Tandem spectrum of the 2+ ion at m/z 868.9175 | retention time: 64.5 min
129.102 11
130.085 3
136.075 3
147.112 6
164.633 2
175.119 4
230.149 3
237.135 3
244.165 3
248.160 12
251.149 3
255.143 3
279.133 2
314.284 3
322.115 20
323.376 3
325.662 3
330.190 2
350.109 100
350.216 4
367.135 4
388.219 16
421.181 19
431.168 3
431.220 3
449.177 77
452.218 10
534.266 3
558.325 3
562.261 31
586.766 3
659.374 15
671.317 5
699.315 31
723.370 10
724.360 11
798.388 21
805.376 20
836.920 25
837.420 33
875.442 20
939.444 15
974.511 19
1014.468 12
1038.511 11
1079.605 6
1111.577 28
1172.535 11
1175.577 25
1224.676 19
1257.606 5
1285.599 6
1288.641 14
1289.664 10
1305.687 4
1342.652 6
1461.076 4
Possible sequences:
- DN(-nh3)HVLHVTDTGIGM(ox)TK, probability 0.70
Observed mass: 1735.820 Da
Annotation:
350.109: b3
449.177: b4
837.420: prec-64^2 13C
562.261: b5
699.315: b6
1111.577: y11-64
836.920: prec-64^2
1175.577: y11
798.388: b7
875.442: y9-64
322.115: a3
974.511: y10-64
421.181: a4
388.219: y4-64
939.444: y9
659.374: y7-64
1288.641: y12
248.160: y2
1014.468: b9
129.102: y1-18
1172.535: b11
1038.511: y10
723.370: y7
452.218: y4
1285.599: b12
147.112: y1
1342.652: b13
350.216: internal HVL
431.168: b4-18
558.325: y6-64
237.135: internal HV
534.266: a5
586.766: b11^2
251.149: internal LH
130.085: y1-17
230.149: y2-18

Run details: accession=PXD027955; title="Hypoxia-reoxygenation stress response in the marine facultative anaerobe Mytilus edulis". Sample source (organism): Mytilus edulis. Experimental condition: material: digestive gland mitochondria; extract: phosphoprotein enrichment; treatment: hypoxia-reoxygenation (10 min anoxia, 15 min reoxygenation). Digestion protease: trypsin. MS/MS acquired on Q Exactive.